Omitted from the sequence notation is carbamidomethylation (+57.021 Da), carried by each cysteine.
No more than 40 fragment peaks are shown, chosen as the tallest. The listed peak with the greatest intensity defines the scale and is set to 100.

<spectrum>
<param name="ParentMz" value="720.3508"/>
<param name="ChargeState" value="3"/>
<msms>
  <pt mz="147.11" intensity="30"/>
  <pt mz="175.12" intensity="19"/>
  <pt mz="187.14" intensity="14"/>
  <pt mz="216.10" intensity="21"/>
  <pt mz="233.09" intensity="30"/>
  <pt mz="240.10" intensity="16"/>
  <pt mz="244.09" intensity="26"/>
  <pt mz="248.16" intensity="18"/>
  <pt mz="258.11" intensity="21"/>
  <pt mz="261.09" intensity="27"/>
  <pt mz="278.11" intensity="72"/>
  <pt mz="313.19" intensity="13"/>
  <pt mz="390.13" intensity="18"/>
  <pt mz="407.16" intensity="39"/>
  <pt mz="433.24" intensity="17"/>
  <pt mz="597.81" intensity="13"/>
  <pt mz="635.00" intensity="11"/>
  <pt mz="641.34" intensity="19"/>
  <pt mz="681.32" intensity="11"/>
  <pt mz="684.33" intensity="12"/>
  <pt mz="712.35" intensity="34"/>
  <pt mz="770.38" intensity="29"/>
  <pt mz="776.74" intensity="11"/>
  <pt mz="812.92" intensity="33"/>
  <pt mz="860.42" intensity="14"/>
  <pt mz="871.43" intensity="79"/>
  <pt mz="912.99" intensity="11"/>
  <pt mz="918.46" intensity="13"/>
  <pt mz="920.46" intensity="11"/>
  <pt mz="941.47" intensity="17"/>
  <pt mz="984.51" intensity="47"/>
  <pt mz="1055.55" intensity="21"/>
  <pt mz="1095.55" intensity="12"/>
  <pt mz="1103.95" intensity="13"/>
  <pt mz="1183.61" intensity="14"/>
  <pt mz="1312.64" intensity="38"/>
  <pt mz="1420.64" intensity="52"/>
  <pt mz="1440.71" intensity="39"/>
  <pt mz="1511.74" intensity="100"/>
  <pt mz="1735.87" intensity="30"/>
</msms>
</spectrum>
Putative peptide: YNEQLAQEQALTEHANATK, probability 99%
Chemical formula: C91H143N27O34
Error: +0.7 ppm
Intensity explained: 77%
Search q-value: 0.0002
Species: Mus musculus
Stretches of unproven order: Y1-N2, H14-A15, N16-A17
Identified fragments: 147.11 = y(1), 248.16 = y(2), 433.24 = y(4), 641.34 = y(6), 770.38 = y(7), 871.43 = y(8), 984.51 = y(9), 1055.55 = y(10), 1183.61 = y(11), 1312.64 = y(12), 1440.71 = y(13), 1511.74 = y(14), 812.92 = y(15)++, 941.47 = y(17)++, 278.11 = b(2), 407.16 = b(3), 712.35 = y(13)-NH3++, 1735.87 = y(16)-NH3, 261.09 = b(2)-NH3, 390.13 = b(3)-NH3, 216.10 = internal NE-CO, 240.10 = internal EQ-H2O, 244.09 = internal NE, 258.11 = internal EQ, 313.19 = internal QLA

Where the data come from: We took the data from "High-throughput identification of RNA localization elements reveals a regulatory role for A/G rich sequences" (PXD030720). The analysed material came from Mus musculus. Sample conditions: material: RNA pull-down eluate from differentiated neuronal cell lysate; extract: desthiobiotinylated RNA affinity purification. The proteins had been digested by trypsin. The data come from Q Exactive HF. The peak lists were processed by MaxQuant, which moves fragments of known charge to their 1+ m/z.